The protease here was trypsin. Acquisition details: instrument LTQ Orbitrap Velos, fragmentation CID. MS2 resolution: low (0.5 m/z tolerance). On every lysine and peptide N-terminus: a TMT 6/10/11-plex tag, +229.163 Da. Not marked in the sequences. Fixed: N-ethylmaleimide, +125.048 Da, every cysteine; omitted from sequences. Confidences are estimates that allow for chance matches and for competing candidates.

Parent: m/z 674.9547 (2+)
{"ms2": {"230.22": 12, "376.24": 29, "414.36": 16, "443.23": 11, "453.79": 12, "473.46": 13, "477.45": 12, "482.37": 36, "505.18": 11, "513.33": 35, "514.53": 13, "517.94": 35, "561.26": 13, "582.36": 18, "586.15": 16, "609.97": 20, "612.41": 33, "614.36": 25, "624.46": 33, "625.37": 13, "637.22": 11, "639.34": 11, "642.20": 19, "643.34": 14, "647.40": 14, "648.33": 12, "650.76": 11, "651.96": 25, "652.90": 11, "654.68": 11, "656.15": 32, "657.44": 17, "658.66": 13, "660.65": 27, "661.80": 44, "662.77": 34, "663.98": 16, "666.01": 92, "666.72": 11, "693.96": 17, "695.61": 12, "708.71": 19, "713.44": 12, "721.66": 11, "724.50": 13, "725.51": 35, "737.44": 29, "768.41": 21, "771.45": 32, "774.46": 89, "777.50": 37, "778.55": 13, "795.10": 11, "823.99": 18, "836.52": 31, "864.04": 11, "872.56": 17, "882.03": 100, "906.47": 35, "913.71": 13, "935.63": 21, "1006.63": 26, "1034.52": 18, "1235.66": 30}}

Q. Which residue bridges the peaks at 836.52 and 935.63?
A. The distance between the peaks is 99.11, which fits the residue mass of valine (V), 99.07.

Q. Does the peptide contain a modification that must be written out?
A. Modifications to report: none.

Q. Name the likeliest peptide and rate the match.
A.
* LAVVLFTK (prob. 0.99)

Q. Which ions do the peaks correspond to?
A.
- 666.01: precursor-H2O²⁺
- 725.51: b5
- 513.33: b3
- 624.46: y3
- 612.41: b4
- 836.52: y5
- 737.44: y4
- 376.24: y1
- 1006.63: y7
- 935.63: y6
- 872.56: b6
- 414.36: b2
- 625.37: y3 iso1
- 514.53: b3 iso1
- 477.45: y2

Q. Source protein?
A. Retinol dehydrogenase 13 (Rdh13, Q8CEE7), residues 205 to 212.

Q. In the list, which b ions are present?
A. b2, b3, b4, b5 and b6.

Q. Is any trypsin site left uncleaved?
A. The peptide contains none.

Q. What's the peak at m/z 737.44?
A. At m/z 737.44 the ion is y4, which denotes the last 4 residues (LFTK), charge 1+.